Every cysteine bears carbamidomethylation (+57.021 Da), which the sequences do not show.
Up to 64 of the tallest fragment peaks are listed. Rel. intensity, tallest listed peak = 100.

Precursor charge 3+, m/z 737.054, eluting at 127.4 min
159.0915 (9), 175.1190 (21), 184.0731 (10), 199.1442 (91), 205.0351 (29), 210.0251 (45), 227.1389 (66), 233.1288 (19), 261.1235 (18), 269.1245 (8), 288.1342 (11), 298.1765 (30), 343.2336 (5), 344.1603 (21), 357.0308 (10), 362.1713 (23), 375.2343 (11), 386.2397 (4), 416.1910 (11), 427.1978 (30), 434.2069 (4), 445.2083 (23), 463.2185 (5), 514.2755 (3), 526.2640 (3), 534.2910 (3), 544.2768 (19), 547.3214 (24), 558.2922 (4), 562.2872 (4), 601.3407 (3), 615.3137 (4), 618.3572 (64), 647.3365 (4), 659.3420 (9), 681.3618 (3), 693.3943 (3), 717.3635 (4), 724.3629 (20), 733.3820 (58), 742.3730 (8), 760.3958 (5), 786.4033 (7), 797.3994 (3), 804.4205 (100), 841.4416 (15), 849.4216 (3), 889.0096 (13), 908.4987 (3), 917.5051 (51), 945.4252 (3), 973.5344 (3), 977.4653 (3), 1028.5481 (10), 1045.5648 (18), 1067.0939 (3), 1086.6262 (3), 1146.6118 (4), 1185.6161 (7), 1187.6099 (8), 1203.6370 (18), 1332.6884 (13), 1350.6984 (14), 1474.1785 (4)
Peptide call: [+26.0157]-SLAPYTTVFGTQLADATATVR [leaning]
Precursor neutral mass: 2208.140 Da
Fragment assignments: y1 at 175.1190; y3 at 375.2343; y5 at 547.3214; y6 at 618.3572; y7 at 733.3820; y8 at 804.4205; y9 at 917.5051; y10 at 1045.5648; y11 at 1146.6118; y12 at 1203.6370; y13 at 1350.6984; b2 at 227.1389; b3 at 298.1765; b5 at 558.2922; b6 at 659.3420; y8-H2O at 786.4033; y10-H2O²⁺ at 514.2755; y12-H2O at 1185.6161; y13-H2O at 1332.6884; b7-H2O at 742.3730; b8-H2O at 841.4416; a2 at 199.1442; internal-PY-CO at 233.1288; internal-PY at 261.1235; internal-PYT-H2O at 344.1603; internal-PYT at 362.1713; internal-FGTQ at 434.2069; internal-PYTT at 463.2185; internal-PYTTV at 562.2872

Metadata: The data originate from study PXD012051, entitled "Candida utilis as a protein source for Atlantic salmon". The analysed material came from Salmo salar. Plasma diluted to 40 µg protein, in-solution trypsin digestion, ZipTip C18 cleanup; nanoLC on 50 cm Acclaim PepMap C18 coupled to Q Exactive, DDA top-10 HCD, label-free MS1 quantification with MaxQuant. Sample conditions: material: blood plasma. Proteins were cut into peptides with trypsin. Run on Q Exactive.